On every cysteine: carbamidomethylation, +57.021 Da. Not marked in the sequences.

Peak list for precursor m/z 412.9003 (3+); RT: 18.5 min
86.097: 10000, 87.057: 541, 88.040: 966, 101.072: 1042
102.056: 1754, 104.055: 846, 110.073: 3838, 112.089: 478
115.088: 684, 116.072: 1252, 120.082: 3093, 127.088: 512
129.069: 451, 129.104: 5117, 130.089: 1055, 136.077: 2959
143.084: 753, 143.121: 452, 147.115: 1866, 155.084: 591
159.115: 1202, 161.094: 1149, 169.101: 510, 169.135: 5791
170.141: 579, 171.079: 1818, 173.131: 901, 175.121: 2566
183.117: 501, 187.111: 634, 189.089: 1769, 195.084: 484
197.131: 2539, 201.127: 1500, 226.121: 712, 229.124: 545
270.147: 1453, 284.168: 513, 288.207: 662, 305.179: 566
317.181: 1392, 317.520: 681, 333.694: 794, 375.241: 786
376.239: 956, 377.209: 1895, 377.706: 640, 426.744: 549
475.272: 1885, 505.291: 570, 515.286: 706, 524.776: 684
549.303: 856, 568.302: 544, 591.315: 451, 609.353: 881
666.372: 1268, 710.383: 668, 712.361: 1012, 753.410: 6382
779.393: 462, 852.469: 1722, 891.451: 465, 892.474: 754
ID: STVPVSGPSHLR
Reliability: confident, 99%
PTMs: none
Chemical formula: C53H89N17O17
Mass error: +13.6 ppm
Backbone bonds with an ion: 8 of 11
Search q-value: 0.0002
From protein: Putative hydrolase DDAH2 (DDAH2, O95865)
Protein positions: 162-173
Taxon: Homo sapiens
Neutral mass: 1235.679 Da
Order taken from the database: S1-T2, P8-H10
Assigned peaks:
| m/z | ion |
|---|---|
| 175.121 | y1 +R |
| 288.207 | y2 +L |
| 609.353 | y5 +PSH |
| 305.179 | y5^2 |
| 666.372 | y6 +G |
| 333.694 | y6^2 |
| 753.410 | y7 +S |
| 377.209 | y7^2 |
| 852.469 | y8 +V |
| 426.744 | y8^2 |
| 475.272 | y9^2 +P |
| 317.181 | y9^3 |
| 189.089 | b2 +ST |
| 171.079 | b2-H2O |
| 270.147 | b3-H2O |
| 161.094 | a2 |
| 127.088 | internal GP-CO |
| 155.084 | internal GP |
| 159.115 | internal VS-CO |
| 169.135 | internal VP-CO |
| 173.131 | internal TV-CO |
| 187.111 | internal VS |
| 197.131 | internal VP |
| 201.127 | internal TV |
| 86.097 | immonium L/I |
| 110.073 | immonium H |
| 112.089 | immonium R-NH3 |
| 170.141 | internal VP-CO M+1 |

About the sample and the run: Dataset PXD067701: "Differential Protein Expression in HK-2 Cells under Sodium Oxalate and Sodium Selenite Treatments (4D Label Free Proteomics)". Taxonomy: Homo sapiens. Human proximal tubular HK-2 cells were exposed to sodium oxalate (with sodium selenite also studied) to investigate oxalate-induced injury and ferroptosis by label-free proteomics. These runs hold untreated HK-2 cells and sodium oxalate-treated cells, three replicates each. Conditions of this sample: strain: HK-2; material: cells. The enzyme used for digestion was trypsin. Instrument used: Q Exactive. Fragmentation used: HCD.